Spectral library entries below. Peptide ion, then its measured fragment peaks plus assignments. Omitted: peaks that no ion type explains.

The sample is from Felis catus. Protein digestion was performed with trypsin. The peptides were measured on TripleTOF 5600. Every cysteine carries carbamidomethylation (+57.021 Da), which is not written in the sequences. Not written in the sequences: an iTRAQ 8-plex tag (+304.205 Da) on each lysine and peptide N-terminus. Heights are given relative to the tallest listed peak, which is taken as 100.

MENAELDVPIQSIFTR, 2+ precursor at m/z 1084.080
175.120 27 y1
536.317 19 y4
537.295 32 a2
565.286 41 b2
623.364 23 y5
679.334 46 b3
686.384 30 int PIQSIF
750.361 47 b4
751.406 32 y6
851.423 27 a5
879.408 56 b5
1060.620 95 y9
1075.573 50 p-NH3++
1107.515 50 b7
1188.596 28 b8-H2O
1206.620 55 b8
1288.742 27 y11
1417.771 100 y12
1488.808 55 y13
Reliability: 99%

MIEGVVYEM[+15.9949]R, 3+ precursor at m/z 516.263
102.054 11 E immonium
136.075 39 Y immonium
158.088 15 y1-NH3
175.119 57 y1
387.195 13 y3-CH4SO
408.251 18 a1
436.246 100 b1
521.325 13 a2
549.337 9 b2
550.252 28 y4-CH4SO
614.253 12 y4
678.383 10 b3
713.317 13 y5
735.389 27 b4
806.464 11 a5
834.459 12 b5
Reliability: 99%

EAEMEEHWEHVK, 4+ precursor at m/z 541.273
102.054 11 E immonium
104.053 14 M immonium
110.071 100 H immonium
159.093 24 W immonium
305.211 27 whole tag
406.262 13 a1
434.251 72 b1
451.314 79 y1
505.289 45 b2
550.382 11 y2
606.348 8 a3
634.333 48 b3
687.435 13 y3
894.423 8 b5
1002.571 9 y5
1023.480 13 b6
Reliability: 99%